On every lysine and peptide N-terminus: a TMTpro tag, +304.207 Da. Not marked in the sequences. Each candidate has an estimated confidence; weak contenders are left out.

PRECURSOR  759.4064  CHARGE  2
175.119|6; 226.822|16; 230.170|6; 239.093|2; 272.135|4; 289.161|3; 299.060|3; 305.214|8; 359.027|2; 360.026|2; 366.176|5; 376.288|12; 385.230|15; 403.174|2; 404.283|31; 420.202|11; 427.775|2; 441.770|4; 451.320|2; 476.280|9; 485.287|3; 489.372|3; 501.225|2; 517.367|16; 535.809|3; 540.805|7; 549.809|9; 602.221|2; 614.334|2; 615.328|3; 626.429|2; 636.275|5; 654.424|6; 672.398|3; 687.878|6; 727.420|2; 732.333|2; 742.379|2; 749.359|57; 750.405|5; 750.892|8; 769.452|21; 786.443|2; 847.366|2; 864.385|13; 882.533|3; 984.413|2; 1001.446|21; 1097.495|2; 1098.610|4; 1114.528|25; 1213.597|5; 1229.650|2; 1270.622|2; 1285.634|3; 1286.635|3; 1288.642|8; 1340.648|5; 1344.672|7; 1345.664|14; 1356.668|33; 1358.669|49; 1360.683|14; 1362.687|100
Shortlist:
- VIHDISEMNR, secure, 99%
PTMs: only the fixed ones
Calculated monoisotopic mass: 1516.7993 Da
Mass error: -0.7 ppm
Intensity explained: 50%
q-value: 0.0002
Measured neutral mass: 1516.798 Da
Order not shown by the fragments: none
Annotated peaks:
* 175.119 = y1
* 289.161 = y2
* 420.202 = y3
* 636.275 = y5
* 749.359 = y6
* 864.385 = y7
* 1001.446 = y8
* 501.225 = y8++
* 1114.528 = y9
* 404.283 = b1
* 517.367 = b2
* 654.424 = b3
* 769.452 = b4
* 882.533 = b5
* 441.770 = b5++
* 485.287 = b6++
* 1098.610 = b7
* 549.809 = b7++
* 1229.650 = b8
* 615.328 = b8++
* 272.135 = y2-NH3
* 403.174 = y3-NH3
* 732.333 = y6-NH3
* 366.176 = y6-H2O++
* 847.366 = y7-NH3
* 984.413 = y8-NH3
* 1097.495 = y9-NH3
* 476.280 = b6-H2O++
* 540.805 = b7-H2O++
* 376.288 = a1
* 489.372 = a2
* 626.429 = a3
* 750.405 = precursor-H2O++
* 750.892 = precursor-NH3++
* 305.214 = whole tag

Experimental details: Proteins were cut into peptides with trypsin. Data acquired on Orbitrap Fusion Lumos.